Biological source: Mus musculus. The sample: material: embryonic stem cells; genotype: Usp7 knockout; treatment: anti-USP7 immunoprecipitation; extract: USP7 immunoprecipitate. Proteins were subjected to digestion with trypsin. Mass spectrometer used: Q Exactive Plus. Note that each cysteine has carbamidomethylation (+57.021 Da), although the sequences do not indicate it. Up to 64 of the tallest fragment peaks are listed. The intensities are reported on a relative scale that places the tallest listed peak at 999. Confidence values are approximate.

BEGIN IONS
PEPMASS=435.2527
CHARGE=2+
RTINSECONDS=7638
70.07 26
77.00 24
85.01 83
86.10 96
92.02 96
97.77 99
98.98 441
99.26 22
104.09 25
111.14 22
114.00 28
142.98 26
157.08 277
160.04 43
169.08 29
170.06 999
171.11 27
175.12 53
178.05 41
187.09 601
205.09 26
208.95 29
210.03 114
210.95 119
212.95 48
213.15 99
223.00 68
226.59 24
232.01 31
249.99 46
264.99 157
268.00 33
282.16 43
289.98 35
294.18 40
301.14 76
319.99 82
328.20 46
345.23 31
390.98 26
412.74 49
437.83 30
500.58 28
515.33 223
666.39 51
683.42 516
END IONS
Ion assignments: no assignments
Interpretation: unidentified
Observed mass: 868.491 Da